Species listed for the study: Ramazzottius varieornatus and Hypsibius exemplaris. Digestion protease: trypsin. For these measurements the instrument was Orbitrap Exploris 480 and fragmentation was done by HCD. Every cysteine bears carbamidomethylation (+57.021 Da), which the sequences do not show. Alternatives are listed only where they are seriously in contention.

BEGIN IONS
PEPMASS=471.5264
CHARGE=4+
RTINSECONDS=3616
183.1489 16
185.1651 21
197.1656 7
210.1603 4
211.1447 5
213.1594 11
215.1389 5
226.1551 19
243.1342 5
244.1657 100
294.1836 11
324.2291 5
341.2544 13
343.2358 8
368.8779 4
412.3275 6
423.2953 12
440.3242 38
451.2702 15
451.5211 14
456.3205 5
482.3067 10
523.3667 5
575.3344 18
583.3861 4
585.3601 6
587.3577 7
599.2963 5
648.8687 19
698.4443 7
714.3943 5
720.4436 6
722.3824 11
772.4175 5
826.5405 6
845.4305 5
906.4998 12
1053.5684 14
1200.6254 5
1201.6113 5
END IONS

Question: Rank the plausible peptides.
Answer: KVLVM(ox)FGEHKIEIVPK, probability 99%

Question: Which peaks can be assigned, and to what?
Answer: y2 (244.1657), y3 (343.2358), y4 (456.3205), y5 (585.3601), y6 (698.4443), y7 (826.5405), y8++ (482.3067), y10++ (575.3344), y11++ (648.8687), y12++ (722.3824), b3 (341.2544), b4 (440.3242), b5 (587.3577), b5++ (294.1836), b12++ (714.3943), y2-H2O (226.1551), b2-H2O (210.1603), b2-NH3 (211.1447), b3-NH3 (324.2291), b4-NH3 (423.2953), a4 (412.3275), int VL-CO (185.1651), int VL (213.1594), int IE-CO (215.1389), int IE (243.1342)

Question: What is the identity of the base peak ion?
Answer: Peak m/z 244.1657 -> y2: the last 2 residues (PK), charge 1+.

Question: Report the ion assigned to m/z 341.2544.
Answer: It is b3 at m/z 341.2544: the first 3 residues (KVL), charge 1+.

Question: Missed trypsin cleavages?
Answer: 2 missed, following K1 and K10.